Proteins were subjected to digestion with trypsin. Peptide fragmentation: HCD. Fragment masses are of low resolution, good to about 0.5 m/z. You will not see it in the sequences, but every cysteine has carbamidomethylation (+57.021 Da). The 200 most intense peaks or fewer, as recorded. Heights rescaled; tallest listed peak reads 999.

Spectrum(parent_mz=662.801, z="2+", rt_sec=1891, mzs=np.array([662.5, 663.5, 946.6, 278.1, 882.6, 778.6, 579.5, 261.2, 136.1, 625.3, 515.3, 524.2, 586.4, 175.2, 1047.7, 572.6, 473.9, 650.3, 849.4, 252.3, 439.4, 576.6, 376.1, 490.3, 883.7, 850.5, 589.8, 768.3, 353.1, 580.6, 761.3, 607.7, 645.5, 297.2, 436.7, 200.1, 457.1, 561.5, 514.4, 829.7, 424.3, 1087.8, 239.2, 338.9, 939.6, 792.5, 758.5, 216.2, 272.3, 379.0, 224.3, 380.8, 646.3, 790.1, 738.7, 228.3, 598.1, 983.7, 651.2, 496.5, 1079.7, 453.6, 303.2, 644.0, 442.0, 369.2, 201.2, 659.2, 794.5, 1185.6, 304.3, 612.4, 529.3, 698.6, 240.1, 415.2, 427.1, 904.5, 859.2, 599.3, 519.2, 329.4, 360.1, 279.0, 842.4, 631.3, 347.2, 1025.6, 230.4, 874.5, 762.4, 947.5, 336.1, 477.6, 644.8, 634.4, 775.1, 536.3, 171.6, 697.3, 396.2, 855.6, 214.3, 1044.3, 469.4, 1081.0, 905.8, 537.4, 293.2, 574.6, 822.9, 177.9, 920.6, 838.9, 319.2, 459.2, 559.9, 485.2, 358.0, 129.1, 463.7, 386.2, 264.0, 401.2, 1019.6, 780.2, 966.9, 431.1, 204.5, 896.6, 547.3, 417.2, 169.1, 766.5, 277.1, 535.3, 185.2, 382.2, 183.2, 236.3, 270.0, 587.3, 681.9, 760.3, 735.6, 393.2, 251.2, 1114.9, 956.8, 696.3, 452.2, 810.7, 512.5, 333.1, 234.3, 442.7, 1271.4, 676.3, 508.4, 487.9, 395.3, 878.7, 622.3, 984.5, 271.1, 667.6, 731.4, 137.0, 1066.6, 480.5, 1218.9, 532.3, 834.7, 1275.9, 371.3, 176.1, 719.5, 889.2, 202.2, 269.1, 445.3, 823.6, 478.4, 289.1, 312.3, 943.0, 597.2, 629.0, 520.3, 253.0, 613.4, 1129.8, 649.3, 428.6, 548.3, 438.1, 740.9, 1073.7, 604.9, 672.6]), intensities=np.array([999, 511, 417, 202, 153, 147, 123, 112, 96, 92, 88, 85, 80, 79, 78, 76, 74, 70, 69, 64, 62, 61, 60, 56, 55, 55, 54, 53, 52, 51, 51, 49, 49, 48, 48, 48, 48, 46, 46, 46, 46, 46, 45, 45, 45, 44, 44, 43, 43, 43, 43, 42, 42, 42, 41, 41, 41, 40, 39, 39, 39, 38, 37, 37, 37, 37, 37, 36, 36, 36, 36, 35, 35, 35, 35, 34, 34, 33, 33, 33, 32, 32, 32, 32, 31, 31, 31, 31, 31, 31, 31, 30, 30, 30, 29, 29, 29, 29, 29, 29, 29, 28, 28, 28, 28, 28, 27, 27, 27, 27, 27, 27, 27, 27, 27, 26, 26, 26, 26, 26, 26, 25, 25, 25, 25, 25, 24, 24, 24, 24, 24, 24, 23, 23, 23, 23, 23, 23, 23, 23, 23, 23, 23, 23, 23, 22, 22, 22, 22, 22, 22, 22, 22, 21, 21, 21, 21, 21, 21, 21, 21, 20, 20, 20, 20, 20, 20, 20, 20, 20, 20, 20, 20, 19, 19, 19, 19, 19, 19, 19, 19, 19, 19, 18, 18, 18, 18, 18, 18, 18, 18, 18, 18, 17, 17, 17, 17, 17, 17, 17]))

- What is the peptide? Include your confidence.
  YNTPAQAADAM(ox)R (99%)

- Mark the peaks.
  - 946.6: y9
- 278.1: b2
- 778.6: y7
- 579.5: y5
- 261.2: b2-NH3
- 175.2: y1
- 1047.7: y10
- 473.9: y9++
- 650.3: y6
- 849.4: y8
- 490.3: y4-H2O
- 580.6: y5 M+1
- 651.2: y6 M+1
- 529.3: b5-H2O
- 947.5: y9 M+1
- 508.4: y4

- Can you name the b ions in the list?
  b2.

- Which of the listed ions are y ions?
  y1, y4, y5, y6, y7, y8, y9 and y10.